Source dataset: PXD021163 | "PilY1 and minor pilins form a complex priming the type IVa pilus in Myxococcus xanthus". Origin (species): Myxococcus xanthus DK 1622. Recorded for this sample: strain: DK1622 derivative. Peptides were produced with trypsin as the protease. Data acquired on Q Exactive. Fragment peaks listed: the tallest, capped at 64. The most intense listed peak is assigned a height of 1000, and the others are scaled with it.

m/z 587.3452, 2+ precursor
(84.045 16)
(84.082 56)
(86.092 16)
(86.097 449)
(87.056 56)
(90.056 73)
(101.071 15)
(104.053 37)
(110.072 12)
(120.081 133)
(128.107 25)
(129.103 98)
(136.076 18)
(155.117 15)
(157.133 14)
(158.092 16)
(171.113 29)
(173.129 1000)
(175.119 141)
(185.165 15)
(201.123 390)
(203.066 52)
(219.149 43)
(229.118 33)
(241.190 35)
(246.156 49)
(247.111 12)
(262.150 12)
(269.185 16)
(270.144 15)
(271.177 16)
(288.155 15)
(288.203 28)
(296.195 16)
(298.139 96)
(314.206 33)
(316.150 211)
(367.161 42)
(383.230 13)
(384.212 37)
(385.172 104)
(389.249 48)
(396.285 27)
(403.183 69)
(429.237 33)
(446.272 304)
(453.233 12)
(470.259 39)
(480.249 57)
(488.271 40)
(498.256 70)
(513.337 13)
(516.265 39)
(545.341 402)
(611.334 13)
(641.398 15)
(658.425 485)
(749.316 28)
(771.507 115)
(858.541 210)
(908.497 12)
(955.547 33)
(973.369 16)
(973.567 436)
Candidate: SLDSLLVGTLR
Confidence: 99%
Other contenders: n/a
Theoretical neutral mass: 1172.6765 Da
Error: -0.5 ppm
Bonds covered: 9 of 10
Protein: Transcriptional regulator, AsnC family (MXAN_0213, Q1DFS8)
Residues: 115-125
Measured neutral mass: 1172.676 Da
Peaks accounted for: a2 = 173.13 | y6 = 658.43 | immonium L/I = 86.10 | y9 = 973.57 | y5 = 545.34 | b2 = 201.12 | y4 = 446.27 | b3 = 316.15 | y8 = 858.54 | y1 = 175.12 | y7 = 771.51 | b4-H2O = 385.17 | b3-H2O = 298.14 | b5-H2O = 498.26 | b4 = 403.18 | internal DS = 203.07 | y3 = 389.25 | a5 = 488.27 | b5 = 516.27 | internal SLL = 314.21 | internal LDSL = 429.24 | internal LD = 229.12 | y2 = 288.20 | y2-NH3 = 271.18 | internal SLL-H2O = 296.20 | y1-NH3 = 158.09 | y6-NH3 = 641.40 | a3 = 288.16 | b6-H2O = 611.33